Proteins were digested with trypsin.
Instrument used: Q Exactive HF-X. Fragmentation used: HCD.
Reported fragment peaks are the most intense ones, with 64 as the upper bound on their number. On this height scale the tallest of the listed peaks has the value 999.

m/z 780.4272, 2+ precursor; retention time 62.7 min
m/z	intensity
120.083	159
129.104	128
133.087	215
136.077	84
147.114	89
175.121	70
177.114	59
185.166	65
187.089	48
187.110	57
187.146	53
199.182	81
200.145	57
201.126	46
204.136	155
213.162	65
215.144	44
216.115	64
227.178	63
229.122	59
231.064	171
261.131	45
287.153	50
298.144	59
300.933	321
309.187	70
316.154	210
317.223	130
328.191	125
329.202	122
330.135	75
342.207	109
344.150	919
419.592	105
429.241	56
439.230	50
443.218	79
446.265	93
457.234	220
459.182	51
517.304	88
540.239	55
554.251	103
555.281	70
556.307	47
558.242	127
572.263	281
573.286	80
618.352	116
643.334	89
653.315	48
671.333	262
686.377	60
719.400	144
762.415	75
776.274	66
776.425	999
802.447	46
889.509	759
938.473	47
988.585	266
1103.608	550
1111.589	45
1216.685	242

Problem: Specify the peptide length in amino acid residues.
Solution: 15 residues in total.

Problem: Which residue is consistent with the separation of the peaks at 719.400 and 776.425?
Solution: The separation is 57.025, consistent with glycine (G) at residue mass 57.021.

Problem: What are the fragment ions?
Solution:
y(1) +K 147.114
y(2) +G 204.136
y(3) +L 317.223
y(4) +E 446.265
y(5) +A 517.304
y(6) +T 618.352
y(7) +T 719.400
y(8) +G 776.425
y(9) +I 889.509
y(10) +V 988.585
y(11) +D 1103.608
y(12) +L 1216.685
b(2) +DD 231.064
b(3) +I 344.150
b(4) +L 457.234
b(5) +D 572.263
b(6) +V 671.333
y(1)-H2O 129.104
y(2)-NH3 187.110
y(4)-NH3 429.241
b(5)-H2O 554.251
b(6)-H2O 653.315
a(3) 316.154
a(6) 643.334
VI-CO internal 185.166
IL-CO internal 199.182
DI-CO internal 201.126
VI internal 213.162
IL internal 227.178
DI internal 229.122
LDV internal 328.191
DIL internal 342.207

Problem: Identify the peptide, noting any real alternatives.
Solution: DDILDVIGTTAELGK
Match probability: 0.90

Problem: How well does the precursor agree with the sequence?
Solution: The mass error is +19.8 ppm, as the calculated m/z is 780.4118.

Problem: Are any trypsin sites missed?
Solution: The peptide contains none.

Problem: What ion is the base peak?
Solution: Assignment for m/z 776.425: y(8), i.e. the last 8 residues (GTTAELGK), charge 1+.